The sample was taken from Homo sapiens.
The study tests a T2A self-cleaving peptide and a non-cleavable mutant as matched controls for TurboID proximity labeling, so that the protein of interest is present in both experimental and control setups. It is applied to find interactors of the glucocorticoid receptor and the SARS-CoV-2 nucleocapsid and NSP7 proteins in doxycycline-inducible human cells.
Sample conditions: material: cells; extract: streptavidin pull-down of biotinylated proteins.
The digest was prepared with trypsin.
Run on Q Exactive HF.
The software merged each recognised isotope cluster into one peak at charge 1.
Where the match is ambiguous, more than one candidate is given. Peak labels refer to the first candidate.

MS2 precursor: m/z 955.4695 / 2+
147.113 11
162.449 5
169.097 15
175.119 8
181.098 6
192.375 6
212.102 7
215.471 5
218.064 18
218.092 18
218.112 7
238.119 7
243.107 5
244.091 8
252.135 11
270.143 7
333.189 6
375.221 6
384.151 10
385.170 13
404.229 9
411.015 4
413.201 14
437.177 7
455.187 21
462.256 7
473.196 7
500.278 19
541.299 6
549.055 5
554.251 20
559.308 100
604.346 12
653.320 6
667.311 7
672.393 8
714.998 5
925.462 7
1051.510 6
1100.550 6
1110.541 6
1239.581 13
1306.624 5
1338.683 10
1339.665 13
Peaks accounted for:
147.113	y1+ +K
375.221	y3+ +LD
462.256	y4+ +S
559.308	y5+ +P
672.393	y6+ +I
1051.510	y9+ +SEY
1338.683	y12+ +VTS
244.091	b3+ +DGA
473.196	b6+ +GTA
541.299	y5-H2O+
384.151	b5-H2O+
455.187	b6-H2O+
554.251	b7-H2O+
653.320	b8-H2O+
413.201	internal PSLD
Proposed sequence: DGAGTAVVTSSEYIPSLDK (confidence 0.99)
Modifications: none; Mass error: -3.8 ppm; Cleavages seen: 9 of 18; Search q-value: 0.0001; Organism: Homo sapiens; Order not fixed by the main ion series: D1-A3, G4-A6, V8-S10, S11-Y13, L17-D18